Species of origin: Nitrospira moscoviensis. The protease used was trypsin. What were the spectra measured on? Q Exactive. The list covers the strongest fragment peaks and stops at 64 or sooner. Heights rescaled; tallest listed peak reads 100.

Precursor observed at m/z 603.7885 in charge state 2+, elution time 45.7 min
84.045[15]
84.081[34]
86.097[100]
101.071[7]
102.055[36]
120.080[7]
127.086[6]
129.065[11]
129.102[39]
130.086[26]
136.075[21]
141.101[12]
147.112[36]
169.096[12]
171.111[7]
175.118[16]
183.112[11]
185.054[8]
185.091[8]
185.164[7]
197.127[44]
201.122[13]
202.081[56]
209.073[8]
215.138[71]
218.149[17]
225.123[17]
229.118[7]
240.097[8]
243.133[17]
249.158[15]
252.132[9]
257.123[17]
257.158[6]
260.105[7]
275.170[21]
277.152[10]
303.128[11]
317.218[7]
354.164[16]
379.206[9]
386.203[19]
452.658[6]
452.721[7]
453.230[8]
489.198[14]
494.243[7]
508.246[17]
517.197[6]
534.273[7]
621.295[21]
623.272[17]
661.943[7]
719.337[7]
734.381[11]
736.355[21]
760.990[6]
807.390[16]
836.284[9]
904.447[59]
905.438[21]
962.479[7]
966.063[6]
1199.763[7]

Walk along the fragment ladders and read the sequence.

The 2+ precursor at m/z 603.7885 corresponds to a neutral mass of 1205.562 Da.

y series, read from the C-terminus, starting from water plus a proton (19.018):
y1 175.118: +156.100 = R
y3 379.206: +204.088 = a gap that could be F + G
y4 508.246: +129.040 = E
y5 623.272: +115.026 = D
y6 736.355: +113.083 = L/I
y7 807.390: +71.035 = A
y8 904.447: +97.057 = P
How far from the last y ion to MH+? 302.12 = a gap of unknown composition

Beginning at a proton (1.007), read the b ions from the N-terminus:
b2 202.081: +201.074 = a gap that could be N + S
b3 303.128: +101.047 = T

These steps get as far as {201.074}TPALDE{204.088}R, leaving the gaps open. I and L are not distinguished.

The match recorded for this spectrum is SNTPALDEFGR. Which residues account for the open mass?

SN accounts for the 201.074 gap (calc. 201.075).
FG accounts for the 204.088 gap (calc. 204.090).
Peptide mass: 1205.568 Da (calculated).

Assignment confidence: firm
Peaks accounted for: y1 175.118, y3 379.206, y4 508.246, y5 623.272, y6 736.355, y7 807.390, y8 904.447, y8(2+) 452.721, b2 202.081, b3 303.128, y6-NH3 719.337, y9-H2O(2+) 494.243, b2-NH3 185.054, imm(E-H2O) 84.045, imm(L/I) 86.097, imm(E) 102.055, imm(F) 120.080